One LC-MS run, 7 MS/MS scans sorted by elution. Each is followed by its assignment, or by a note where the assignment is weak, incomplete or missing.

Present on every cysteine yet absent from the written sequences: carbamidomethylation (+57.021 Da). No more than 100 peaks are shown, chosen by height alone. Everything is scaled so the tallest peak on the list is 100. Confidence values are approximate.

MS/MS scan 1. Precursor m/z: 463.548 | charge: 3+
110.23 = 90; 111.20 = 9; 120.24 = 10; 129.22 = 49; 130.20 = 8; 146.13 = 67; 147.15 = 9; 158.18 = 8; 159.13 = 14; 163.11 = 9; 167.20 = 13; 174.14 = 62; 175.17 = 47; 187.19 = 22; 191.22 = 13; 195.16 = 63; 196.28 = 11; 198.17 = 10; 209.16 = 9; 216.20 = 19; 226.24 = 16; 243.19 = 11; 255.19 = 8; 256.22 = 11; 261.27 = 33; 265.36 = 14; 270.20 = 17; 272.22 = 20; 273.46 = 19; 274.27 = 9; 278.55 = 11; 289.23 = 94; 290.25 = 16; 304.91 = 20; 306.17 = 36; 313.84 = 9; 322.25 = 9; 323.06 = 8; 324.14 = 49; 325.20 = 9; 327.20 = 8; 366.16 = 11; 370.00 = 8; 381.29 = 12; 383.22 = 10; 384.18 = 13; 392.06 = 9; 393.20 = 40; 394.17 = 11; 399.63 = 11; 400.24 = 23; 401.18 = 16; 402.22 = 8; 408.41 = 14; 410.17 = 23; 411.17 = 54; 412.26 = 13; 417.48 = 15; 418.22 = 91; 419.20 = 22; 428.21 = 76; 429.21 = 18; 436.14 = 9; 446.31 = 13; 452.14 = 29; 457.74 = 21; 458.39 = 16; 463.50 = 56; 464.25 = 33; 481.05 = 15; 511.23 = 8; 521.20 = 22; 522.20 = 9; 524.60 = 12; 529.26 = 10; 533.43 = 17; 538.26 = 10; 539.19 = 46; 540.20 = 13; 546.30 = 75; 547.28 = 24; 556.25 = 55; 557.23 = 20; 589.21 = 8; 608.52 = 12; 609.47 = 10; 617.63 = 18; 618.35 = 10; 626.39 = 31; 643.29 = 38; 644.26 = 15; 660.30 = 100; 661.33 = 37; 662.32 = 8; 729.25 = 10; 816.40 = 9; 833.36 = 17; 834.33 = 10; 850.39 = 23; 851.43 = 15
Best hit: HGESQW[+3.9949]NKENR
Match probability: 0.90
Fragment assignments: 660.30 (y5); 289.23 (y2); 418.22 (y3); 110.23 (immonium H); 546.30 (y4); 195.16 (b2); 411.17 (b4); 324.14 (b3); 175.17 (y1); 539.19 (b5); 661.33 (y5 13C); 306.17 (b3-H2O); 626.39 (y10(2+)); 547.28 (y4 13C); 400.24 (y3-H2O); 850.39 (y6); 419.20 (y3 13C); 270.20 (b5(2+)); 533.43 (y8(2+)); 851.43 (y6 13C); 540.20 (b5 13C); 412.26 (b4 13C); 729.25 (b6); 529.26 (y4-NH3); 511.23 (a5); 158.18 (y1-NH3)

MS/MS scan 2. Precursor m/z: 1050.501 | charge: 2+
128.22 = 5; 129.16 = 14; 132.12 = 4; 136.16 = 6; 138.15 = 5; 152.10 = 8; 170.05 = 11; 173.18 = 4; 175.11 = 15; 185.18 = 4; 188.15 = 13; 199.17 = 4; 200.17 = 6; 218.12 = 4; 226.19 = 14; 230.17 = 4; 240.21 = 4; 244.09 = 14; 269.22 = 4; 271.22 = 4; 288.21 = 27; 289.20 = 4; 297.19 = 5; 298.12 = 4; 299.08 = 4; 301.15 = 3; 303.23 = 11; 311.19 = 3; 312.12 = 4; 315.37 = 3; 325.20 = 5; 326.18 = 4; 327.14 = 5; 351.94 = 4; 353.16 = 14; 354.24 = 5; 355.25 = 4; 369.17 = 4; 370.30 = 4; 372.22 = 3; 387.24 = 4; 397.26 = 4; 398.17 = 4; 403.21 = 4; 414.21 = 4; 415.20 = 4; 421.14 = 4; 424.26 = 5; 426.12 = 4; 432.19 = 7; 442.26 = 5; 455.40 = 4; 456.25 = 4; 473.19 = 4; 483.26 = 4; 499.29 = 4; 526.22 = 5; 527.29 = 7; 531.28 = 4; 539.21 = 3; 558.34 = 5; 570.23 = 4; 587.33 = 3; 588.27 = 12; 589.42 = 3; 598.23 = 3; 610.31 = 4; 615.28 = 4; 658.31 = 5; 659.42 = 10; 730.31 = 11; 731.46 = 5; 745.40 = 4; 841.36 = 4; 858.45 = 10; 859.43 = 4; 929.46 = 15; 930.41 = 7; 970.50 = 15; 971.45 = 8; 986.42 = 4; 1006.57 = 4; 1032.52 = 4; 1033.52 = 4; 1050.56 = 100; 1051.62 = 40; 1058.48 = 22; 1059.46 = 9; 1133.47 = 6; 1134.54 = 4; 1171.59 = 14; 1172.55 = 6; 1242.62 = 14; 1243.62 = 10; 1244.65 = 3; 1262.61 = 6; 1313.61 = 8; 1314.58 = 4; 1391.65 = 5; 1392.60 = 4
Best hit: AATAGN[+0.9840]GNEAAIEAQAAGVEQR
Match probability: 0.75
Also possible: AATAGNGN[+0.9840]EAAIEAQAAGVEQR (0.15)
Positional isomers that this scan does not fully resolve.
Fragment assignments for the first candidate: 1058.48 (y10); 175.11 (y1); 929.46 (y9); 244.09 (b3); 1171.59 (y11); 1242.62 (y12); 226.19 (b3-H2O); 588.27 (y5); 303.23 (y2); 730.31 (y7); 659.42 (y6); 1243.62 (y12 13C); 858.45 (y8); 1059.46 (y10 13C); 1313.61 (y13); 930.41 (y9 13C); 432.19 (y3); 527.29 (b7-NH3); 1172.55 (y11 13C); 731.46 (y7 13C); 658.31 (b8); 297.19 (b4-H2O); 526.22 (b7-H2O); 1314.58 (y13 13C); 531.28 (y4); 414.21 (y3-H2O); 859.43 (y8 13C); 372.22 (b5); 589.42 (y5 13C)

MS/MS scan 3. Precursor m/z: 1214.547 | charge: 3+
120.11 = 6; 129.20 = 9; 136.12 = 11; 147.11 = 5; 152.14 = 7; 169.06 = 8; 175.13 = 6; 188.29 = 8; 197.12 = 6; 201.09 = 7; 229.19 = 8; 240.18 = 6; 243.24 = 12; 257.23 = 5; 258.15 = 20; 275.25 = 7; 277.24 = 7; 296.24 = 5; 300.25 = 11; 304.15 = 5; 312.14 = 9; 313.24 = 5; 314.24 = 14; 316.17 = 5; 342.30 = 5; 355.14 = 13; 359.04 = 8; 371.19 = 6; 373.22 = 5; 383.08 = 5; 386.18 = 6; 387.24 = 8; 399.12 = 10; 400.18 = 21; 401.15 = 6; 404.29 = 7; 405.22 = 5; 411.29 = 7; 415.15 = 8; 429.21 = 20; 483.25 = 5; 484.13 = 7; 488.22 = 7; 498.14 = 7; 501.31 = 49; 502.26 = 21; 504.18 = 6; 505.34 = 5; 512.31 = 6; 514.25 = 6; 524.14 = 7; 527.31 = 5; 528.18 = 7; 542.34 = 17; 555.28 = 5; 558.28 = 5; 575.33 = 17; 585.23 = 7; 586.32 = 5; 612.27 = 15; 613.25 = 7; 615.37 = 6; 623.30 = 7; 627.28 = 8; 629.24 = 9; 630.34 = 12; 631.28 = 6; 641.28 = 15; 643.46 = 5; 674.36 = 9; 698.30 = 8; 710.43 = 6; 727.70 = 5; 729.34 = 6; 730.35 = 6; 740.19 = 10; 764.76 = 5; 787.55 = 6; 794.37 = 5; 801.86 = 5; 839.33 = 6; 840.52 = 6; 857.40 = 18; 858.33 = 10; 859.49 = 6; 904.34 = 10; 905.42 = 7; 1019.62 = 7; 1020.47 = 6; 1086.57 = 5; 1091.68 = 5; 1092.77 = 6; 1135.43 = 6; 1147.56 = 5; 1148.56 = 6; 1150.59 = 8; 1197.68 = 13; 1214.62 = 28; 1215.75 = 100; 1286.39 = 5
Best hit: LDAATM[+15.9949]QQPVSDADIQSYYDQHQDQFTQPQ[+0.9840]R
Match probability: 0.25
Also possible: LDAATM[+15.9949]QQPVSDADIQSYYDQHQDQ[+0.9840]FTQPQR (0.15); LDAATM[+15.9949]QQPVSDADIQSYYDQHQDQFTQPQR as its M+1 isotope (0.15); LDAATM[+15.9949]QQPVSDADIQSYYDQHQDQFTQ[+0.9840]PQR (0.10)
Fragment assignments for the first candidate: 857.40 (b8-H2O); 612.27 (y5-H2O); 630.34 (y5); 300.25 (b3); 136.12 (immonium Y); 858.33 (b8-H2O 13C); 229.19 (b2); 175.13 (y1); 1148.56 (y9); 120.11 (immonium F); 371.19 (b4); 729.34 (b7-H2O); 631.28 (y5 13C); 643.46 (y10(2+)); 304.15 (y2); 1286.39 (y21(2+))

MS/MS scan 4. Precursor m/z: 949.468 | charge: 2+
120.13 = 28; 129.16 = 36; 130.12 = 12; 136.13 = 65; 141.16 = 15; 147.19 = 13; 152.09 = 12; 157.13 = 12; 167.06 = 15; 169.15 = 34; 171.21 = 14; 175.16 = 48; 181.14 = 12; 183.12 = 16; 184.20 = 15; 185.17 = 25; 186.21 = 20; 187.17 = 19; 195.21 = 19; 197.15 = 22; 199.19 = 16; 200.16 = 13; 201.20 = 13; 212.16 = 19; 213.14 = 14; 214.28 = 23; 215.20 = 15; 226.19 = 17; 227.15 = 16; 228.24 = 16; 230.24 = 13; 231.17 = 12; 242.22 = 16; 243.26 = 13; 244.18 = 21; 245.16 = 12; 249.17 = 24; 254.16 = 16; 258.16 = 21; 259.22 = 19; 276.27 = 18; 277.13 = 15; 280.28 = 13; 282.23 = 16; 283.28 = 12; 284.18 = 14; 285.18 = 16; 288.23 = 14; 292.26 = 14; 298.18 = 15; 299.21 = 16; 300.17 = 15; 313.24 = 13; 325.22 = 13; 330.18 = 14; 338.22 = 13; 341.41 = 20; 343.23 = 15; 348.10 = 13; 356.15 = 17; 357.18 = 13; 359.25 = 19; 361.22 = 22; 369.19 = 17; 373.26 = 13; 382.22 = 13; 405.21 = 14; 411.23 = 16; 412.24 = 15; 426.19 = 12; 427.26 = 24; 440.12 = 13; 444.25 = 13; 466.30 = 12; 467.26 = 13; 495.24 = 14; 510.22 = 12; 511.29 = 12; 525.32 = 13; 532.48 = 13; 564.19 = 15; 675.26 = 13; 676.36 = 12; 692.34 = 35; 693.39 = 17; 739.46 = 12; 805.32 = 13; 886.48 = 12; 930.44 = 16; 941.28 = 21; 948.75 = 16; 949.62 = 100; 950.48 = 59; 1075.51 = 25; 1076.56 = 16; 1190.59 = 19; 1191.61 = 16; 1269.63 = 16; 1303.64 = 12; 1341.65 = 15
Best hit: none found

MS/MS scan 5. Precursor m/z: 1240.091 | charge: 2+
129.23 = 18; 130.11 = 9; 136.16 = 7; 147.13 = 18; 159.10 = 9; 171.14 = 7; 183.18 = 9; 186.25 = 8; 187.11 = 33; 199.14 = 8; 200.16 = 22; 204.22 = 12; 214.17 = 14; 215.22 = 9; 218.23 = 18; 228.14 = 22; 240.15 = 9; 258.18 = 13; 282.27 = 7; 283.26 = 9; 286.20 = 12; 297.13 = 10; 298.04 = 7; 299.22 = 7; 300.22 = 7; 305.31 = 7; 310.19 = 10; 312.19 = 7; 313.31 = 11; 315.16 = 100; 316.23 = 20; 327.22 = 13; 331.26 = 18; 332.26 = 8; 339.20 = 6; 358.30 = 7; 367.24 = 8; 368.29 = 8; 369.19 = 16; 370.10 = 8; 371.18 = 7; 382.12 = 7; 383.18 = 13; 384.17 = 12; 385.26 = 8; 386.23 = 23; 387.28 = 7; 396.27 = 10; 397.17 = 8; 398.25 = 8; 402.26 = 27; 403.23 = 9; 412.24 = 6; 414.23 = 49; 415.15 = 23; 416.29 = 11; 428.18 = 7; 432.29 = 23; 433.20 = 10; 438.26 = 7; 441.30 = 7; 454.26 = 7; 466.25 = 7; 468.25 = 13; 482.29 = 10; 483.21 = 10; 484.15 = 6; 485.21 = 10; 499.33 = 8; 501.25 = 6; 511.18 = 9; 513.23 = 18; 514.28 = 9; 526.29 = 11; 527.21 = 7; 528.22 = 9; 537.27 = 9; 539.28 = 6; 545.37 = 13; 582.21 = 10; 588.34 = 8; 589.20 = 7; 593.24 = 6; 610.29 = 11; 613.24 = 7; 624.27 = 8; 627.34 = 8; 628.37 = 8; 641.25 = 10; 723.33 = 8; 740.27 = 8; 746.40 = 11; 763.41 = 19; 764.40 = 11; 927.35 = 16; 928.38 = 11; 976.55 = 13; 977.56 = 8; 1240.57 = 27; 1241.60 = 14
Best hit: GEQVVNIGSQDM[+15.9949]NDNVW[+31.9898]LTLAK
Match probability: 0.90
Fragment assignments: 315.16 (b3); 414.23 (b4); 187.11 (b2); 432.29 (y4); 386.23 (a4); 200.16 (y2-H2O); 763.41 (y6); 513.23 (b5); 218.23 (y2); 147.13 (y1); 331.26 (y3); 976.55 (y8); 545.37 (y5); 746.40 (y6-NH3); 764.40 (y6 13C); 313.31 (y3-H2O); 610.29 (b6-NH3); 485.21 (a5); 396.27 (b4-H2O); 297.13 (b3-H2O); 159.10 (a2); 977.56 (y8 13C); 740.27 (b7); 627.34 (b6); 723.33 (b7-NH3)

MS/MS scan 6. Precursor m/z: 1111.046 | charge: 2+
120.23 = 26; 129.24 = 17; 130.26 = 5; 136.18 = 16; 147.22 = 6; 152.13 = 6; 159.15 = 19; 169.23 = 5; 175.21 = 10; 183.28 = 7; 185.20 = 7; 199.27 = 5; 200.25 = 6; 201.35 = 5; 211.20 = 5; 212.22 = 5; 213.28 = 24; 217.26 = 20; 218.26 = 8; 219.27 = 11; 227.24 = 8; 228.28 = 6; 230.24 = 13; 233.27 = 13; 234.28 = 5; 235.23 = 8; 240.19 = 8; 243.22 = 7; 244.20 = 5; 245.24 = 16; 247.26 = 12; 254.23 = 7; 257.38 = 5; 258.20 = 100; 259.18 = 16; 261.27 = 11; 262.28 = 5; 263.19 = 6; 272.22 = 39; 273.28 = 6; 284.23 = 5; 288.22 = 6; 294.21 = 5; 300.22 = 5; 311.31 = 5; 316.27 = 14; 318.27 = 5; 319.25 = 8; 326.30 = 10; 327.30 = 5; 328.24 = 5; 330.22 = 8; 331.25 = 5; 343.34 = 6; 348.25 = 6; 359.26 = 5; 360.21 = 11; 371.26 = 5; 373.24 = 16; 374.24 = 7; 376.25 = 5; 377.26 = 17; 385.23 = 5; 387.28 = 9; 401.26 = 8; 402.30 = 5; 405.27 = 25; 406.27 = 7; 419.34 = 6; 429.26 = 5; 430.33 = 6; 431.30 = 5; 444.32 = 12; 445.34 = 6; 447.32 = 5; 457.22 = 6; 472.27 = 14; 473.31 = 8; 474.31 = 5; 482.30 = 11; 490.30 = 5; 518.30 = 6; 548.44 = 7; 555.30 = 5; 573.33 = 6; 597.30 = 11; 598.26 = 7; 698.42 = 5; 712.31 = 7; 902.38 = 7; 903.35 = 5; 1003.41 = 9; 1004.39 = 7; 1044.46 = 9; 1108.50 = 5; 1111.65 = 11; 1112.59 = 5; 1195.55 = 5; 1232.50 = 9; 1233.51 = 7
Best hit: SAVFIPFAGVTQTW[+3.9949]DDYTAK
Match probability: 0.90
Fragment assignments: 258.20 (b3); 120.23 (immonium F); 405.27 (b4); 159.15 (b2); 129.24 (y1-H2O); 377.26 (a4); 136.18 (immonium Y); 230.24 (a3); 597.30 (y5); 482.30 (y4); 1003.41 (y8); 387.28 (b4-H2O); 1232.50 (y10); 240.19 (b3-H2O); 319.25 (y3); 406.27 (b4 13C); 902.38 (y7); 1004.39 (y8 13C); 712.31 (y6); 1233.51 (y10 13C); 518.30 (b5); 200.25 (y2-H2O); 147.22 (y1); 490.30 (a5); 903.35 (y7 13C)

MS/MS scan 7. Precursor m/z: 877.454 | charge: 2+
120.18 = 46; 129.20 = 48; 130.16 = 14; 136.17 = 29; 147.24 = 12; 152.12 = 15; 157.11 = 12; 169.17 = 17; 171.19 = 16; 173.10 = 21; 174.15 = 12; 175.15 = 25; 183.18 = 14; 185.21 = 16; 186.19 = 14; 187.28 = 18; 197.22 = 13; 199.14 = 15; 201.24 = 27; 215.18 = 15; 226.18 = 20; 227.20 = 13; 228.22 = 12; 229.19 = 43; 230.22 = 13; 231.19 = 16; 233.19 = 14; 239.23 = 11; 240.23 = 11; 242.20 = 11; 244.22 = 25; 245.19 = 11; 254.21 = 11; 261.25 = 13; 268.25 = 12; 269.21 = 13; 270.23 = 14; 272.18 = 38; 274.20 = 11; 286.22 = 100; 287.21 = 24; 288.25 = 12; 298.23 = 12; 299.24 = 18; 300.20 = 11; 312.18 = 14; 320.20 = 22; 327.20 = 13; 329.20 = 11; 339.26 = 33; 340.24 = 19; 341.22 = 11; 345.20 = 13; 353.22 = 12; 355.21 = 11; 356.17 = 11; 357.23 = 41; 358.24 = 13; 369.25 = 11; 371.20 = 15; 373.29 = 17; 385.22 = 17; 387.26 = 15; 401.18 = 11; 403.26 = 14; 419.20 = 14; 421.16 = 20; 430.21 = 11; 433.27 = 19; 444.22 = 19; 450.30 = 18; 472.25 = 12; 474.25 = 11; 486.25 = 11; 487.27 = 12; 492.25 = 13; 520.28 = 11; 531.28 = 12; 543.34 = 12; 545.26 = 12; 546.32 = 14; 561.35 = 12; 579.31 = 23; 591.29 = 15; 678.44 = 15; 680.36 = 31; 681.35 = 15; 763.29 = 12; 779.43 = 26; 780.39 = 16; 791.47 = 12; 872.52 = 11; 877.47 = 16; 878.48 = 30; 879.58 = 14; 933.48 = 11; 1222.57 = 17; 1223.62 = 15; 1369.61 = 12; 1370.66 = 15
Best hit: IDGVFGDTAVVTEW[+3.9949]LK
Match probability: 0.90
Fragment assignments: 286.22 (b3); 129.20 (y1-H2O); 120.18 (immonium F); 229.19 (b2); 357.23 (a4); 680.36 (y5); 779.43 (y6); 579.31 (y4); 433.27 (y3-NH3); 450.30 (y3); 385.22 (b4); 1222.57 (y11); 780.39 (y6 13C); 1223.62 (y11 13C); 681.35 (y5 13C); 147.24 (y1); 1369.61 (y12); 561.35 (a6 or y4-H2O); 242.20 (y2-H2O)

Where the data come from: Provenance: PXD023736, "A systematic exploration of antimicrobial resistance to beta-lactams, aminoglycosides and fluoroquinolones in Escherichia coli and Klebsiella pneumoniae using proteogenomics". organism=Escherichia coli. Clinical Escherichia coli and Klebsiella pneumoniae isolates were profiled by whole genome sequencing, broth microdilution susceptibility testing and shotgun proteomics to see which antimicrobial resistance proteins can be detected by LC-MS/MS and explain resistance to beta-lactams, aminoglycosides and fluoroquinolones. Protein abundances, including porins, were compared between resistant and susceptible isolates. Digestion was done with trypsin. Acquisition details: instrument Orbitrap Fusion Lumos, fragmentation HCD. Fragments were measured at unit resolution, so match them within 0.5 m/z.